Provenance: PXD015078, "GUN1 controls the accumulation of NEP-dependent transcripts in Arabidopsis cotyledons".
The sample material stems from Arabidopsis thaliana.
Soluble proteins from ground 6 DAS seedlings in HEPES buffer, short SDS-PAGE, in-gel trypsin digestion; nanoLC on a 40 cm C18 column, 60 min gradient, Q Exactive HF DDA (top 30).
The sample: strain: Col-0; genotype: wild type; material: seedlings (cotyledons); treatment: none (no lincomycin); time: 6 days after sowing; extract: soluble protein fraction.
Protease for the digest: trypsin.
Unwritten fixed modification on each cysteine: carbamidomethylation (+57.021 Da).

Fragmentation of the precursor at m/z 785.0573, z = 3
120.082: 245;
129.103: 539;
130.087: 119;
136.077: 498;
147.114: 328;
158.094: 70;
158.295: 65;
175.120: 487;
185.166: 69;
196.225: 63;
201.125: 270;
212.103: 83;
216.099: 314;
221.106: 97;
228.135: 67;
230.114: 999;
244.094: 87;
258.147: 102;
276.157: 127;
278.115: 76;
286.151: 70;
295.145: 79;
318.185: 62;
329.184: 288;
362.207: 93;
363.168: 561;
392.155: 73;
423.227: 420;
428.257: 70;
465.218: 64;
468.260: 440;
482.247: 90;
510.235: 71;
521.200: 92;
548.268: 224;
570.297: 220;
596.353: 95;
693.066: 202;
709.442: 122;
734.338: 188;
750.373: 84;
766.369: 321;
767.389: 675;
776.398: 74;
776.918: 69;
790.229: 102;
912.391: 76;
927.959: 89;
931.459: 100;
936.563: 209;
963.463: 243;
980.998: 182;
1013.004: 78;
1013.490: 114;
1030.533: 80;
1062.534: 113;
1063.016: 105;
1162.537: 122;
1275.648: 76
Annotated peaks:
- 147.11: y1 +K
- 362.21: y3 +TN
- 548.27: y5 +GE
- 734.34: y7 +AD
- 1275.65: y12
- 927.96: y17 2+
- 963.46: y18 2+ +A
- 1013.00: y19 2+ +V
- 1062.53: y20 2+ +V
- 230.11: b2 +TQ
- 329.18: b3 +V
- 428.26: b4 +V
- 129.10: y1-H2O
- 130.09: y1-NH3
- 766.37: y14-H2O 2+
- 931.46: y18-CH4SO 2+
- 981.00: y19-CH4SO 2+
- 1030.53: y20-CH4SO 2+
- 212.10: b2-H2O
- 228.14: int VAG
- 244.09: int ADG
Candidate: TQVVAGTM(ox)HHLTVEVADGETNK - probable
Modifications: oxidation on M8 | Elemental formula: C98H161N29O36S | Calculated mass: 2352.1380 Da | Bonds covered: 9 of 21 | Neutral mass: 2352.150 Da | Order not shown by the fragments: T1-Q2, G6-H10, L11-V15, A16-D17, G18-E19, T20-N21